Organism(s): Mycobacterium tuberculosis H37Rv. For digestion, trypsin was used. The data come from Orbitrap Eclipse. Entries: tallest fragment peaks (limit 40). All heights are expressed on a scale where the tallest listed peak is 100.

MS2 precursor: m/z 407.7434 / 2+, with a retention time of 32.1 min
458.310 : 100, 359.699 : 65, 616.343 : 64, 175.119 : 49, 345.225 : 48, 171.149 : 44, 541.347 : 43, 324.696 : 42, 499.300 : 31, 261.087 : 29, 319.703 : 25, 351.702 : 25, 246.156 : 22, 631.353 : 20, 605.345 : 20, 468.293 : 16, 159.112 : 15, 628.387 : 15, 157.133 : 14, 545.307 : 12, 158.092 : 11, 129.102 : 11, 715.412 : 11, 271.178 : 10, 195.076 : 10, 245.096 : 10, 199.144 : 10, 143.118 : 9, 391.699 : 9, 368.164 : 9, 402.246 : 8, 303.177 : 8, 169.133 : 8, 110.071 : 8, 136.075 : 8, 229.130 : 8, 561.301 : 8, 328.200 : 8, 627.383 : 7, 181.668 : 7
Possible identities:
* VVAAEAVR (0.95)
Elemental formula: C35H63N11O11 | Bond coverage: 5 of 7 | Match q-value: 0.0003 | Source protein: Protein Rv2184c (Rv2184c, O53518) | Protein's organism: Mycobacterium tuberculosis | Measured neutral mass: 813.472 Da
Fragment assignments:
m/z 158.092: y1-NH3
m/z 171.149: a2
m/z 175.119: y1
m/z 199.144: b2
m/z 328.200: y3-NH3
m/z 345.225: y3
m/z 545.307: y5
m/z 616.343: y6
m/z 715.412: y7